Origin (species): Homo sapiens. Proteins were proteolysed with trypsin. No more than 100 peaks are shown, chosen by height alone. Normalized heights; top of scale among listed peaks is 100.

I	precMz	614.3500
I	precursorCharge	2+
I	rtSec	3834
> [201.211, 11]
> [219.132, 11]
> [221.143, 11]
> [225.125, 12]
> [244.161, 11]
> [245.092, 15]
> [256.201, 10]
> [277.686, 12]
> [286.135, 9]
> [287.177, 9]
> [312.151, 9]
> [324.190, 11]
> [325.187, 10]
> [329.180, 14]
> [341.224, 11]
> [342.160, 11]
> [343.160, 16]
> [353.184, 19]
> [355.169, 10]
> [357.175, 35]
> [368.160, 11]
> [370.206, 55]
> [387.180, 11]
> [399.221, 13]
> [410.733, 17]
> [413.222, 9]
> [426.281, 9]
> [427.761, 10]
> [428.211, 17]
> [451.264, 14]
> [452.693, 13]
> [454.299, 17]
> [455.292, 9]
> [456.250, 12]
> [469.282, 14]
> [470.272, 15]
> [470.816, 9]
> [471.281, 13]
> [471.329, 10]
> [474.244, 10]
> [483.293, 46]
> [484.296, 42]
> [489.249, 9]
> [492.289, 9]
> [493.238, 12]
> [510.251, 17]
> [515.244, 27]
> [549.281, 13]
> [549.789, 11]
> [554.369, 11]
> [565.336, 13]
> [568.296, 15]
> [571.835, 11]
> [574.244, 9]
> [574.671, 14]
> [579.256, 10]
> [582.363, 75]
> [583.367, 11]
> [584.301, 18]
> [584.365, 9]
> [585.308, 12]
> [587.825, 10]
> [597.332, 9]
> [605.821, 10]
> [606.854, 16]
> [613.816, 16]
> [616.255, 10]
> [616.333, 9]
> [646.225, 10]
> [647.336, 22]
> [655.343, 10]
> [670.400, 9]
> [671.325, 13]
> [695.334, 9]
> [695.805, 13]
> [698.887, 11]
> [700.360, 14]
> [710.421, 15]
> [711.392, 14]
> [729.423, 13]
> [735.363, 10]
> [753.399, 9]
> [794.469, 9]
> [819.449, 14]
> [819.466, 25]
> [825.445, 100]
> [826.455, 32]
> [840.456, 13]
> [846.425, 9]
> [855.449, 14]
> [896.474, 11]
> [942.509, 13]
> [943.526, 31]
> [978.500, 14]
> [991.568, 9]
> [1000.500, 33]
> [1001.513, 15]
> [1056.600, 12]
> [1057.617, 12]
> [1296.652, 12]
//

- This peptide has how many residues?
  Residue count: 11.

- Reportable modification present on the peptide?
  No, there is none to report.

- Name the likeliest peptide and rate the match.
  * IQQLVQDIASL (near certain)

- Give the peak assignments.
  219.132 y2 | 225.125 b2-NH3 | 343.160 int VQD | 353.184 b3-NH3 | 357.175 int QDI | 370.206 b3 | 428.211 int QDIA | 483.293 b4 | 554.369 a5 | 565.336 b5-NH3 | 582.363 b5 | 583.367 b5 iso1 | 710.421 b6 | 825.445 b7 | 826.455 b7 iso1 | 991.568 b9-H2O

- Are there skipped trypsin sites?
  None.

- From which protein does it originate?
  Large ribosomal subunit protein bL12m (MRPL12, P52815), residues 64 to 74.

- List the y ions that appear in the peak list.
  y2.